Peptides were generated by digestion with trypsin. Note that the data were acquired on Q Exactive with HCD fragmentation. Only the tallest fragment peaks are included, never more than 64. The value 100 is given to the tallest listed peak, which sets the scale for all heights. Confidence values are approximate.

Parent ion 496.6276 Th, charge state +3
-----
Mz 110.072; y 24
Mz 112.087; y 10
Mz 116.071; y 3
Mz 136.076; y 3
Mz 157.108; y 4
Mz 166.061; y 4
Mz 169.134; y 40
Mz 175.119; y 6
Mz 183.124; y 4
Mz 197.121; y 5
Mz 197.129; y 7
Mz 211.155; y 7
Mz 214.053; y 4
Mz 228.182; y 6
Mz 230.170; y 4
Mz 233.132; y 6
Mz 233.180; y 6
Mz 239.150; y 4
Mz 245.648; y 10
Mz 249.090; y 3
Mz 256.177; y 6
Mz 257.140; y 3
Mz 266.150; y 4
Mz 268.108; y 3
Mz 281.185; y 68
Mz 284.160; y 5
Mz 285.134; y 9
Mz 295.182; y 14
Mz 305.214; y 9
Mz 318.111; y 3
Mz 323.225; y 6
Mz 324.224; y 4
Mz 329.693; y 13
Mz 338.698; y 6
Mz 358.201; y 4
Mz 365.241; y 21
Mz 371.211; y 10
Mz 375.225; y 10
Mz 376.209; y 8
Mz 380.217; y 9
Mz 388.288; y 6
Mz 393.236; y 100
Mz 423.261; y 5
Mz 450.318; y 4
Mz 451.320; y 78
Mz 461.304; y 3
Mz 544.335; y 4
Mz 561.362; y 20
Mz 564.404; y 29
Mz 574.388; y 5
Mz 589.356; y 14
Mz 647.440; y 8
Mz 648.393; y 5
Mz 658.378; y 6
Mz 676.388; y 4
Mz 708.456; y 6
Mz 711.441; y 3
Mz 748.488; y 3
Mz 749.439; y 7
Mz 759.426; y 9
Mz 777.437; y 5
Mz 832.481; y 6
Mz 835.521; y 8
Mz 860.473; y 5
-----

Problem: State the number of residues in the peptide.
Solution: It has 10 residues.

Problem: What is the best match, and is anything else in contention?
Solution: {"RVHPVSTM(ox)IK(tmtpro)": "near certain, 99%"}

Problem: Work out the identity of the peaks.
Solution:
immonium H: 110.072
immonium R-17: 112.087
int(PV-28): 169.134
b3(2+): 197.121
int(PV): 197.129
a2: 228.182
b2-17: 239.150
b4(2+): 245.648
int(TM(ox)): 249.090
b2: 256.177
int(PVS-18): 266.150
int(PVS): 284.160
b5(2+): 295.182
intact tag: 305.214
b6-18(2+): 329.693
b6(2+): 338.698
a3: 365.241
b3-18: 375.225
b3-17: 376.209
b7-18(2+): 380.217
b3: 393.236
y1: 451.320
a5: 561.362
y2: 564.404
b5: 589.356
y3-64: 647.440
a6: 648.393
b6-18: 658.378
b6: 676.388
y3: 711.441
y4-64: 748.488
a7: 749.439
b7-18: 759.426
b7: 777.437
y5-64: 835.521
b8-64: 860.473